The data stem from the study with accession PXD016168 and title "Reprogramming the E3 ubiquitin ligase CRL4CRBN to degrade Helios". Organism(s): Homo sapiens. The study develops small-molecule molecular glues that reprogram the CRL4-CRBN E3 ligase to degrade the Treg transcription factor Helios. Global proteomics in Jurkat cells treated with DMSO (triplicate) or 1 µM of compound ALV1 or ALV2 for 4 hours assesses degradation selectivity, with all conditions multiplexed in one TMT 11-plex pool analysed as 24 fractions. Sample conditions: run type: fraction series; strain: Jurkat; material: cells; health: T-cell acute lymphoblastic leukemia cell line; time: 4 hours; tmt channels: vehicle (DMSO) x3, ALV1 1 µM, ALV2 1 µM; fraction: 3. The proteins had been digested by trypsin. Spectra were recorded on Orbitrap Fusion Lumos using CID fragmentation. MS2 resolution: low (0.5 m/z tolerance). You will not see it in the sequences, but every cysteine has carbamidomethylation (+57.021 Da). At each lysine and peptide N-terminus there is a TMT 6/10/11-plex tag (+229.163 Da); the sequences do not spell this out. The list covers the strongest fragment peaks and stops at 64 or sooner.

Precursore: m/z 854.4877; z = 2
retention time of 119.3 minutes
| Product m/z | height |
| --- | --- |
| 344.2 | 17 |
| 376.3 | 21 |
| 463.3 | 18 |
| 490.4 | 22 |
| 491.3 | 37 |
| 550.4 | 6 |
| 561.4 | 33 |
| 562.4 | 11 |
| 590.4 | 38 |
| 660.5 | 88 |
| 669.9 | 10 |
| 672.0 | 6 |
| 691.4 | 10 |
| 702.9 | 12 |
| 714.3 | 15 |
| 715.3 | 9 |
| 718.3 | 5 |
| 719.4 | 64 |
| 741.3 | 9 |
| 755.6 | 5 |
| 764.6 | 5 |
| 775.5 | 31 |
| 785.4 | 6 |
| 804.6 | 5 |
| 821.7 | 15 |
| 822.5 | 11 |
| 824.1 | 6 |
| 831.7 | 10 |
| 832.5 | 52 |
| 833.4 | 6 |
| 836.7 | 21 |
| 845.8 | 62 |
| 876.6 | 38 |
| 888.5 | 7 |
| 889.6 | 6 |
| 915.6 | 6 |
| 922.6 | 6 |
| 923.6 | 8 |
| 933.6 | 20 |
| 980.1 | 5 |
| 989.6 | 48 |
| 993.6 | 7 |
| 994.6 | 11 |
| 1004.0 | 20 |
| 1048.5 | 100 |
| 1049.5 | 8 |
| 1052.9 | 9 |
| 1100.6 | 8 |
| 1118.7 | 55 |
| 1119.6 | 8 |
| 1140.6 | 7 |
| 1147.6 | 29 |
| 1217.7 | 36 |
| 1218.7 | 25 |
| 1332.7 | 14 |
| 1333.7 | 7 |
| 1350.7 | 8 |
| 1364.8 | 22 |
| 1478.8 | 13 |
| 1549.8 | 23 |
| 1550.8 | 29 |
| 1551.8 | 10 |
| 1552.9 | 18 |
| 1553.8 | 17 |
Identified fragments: {"y1 +K": 376.3, "y2 +N": 490.4, "y3 +A": 561.4, "y4 +V": 660.5, "y5 +D": 775.5, "y6 +T": 876.6, "y7 +L": 989.6, "y8 +E": 1118.7, "y9 +V": 1217.7, "y10 +F": 1364.8, "b1 +N": 344.2, "b2 +F": 491.3, "b3 +V": 590.4, "b4 +E": 719.4, "b5 +L": 832.5, "b6 +T": 933.6, "b7 +D": 1048.5, "b8 +V": 1147.6, "b10 +AN": 1332.7, "y8-H2O": 1100.6, "b6-H2O": 915.6, "a2": 463.3, "a4": 691.4, "a5": 804.6, "prec-H2O²⁺": 845.8, "b5 iso1": 833.4, "b7 iso1": 1049.5, "y8 iso1": 1119.6, "b10 iso1": 1333.7}
Potential peptides:
* NFVELTDVANK (prob. 99%)
Theoretical neutral mass: 1706.9609 Da; Explained intensity: 70%; Bond coverage: 10 of 10